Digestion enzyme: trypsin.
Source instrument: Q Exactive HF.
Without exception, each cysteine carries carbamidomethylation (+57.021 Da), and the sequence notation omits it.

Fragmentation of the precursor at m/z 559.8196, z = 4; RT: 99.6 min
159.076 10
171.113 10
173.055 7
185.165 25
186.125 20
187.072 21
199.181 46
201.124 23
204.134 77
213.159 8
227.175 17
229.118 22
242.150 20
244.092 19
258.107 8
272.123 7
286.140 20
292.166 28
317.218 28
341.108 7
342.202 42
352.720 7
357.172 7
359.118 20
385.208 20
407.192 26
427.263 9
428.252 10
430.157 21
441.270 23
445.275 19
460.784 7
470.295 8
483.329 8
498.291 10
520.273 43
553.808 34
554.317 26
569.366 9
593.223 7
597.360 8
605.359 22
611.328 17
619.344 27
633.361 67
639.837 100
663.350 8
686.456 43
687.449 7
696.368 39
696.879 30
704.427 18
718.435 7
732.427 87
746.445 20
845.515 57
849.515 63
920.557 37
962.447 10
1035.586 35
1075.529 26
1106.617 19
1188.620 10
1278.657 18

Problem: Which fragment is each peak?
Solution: {"204.134": "y2", "317.218": "y3", "445.275": "y4", "686.456": "y6", "849.515": "y7", "920.557": "y8", "460.784": "y8++", "1035.586": "y9", "1106.617": "y10", "553.808": "y10++", "611.328": "y11++", "1278.657": "y12", "639.837": "y12++", "696.368": "y13++", "292.166": "b2", "407.192": "b3", "520.273": "b4", "633.361": "b5", "732.427": "b6", "845.515": "b7", "186.125": "y2-H2O", "427.263": "y4-H2O", "428.252": "y4-NH3", "159.076": "int. DA-CO", "171.113": "int. LG", "173.055": "int. GD", "185.165": "int. LV-CO", "187.072": "int. DA", "199.181": "int. IL-CO", "201.124": "int. DI-CO", "213.159": "int. LV", "227.175": "int. IL", "229.118": "int. DI", "242.150": "int. LQ", "244.092": "int. GDA", "258.107": "int. ADA", "286.140": "int. LGD", "342.202": "int. DIL", "359.118": "int. GDAD", "441.270": "int. DILV", "470.295": "int. KDIL", "483.329": "int. KLQI"}

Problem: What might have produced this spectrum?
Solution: YKDILVLLGDADAYKLQIGK
Match confidence: confident, 99%

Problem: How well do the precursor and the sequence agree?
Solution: The calculated m/z is 559.8201, so the error is -1.0 ppm.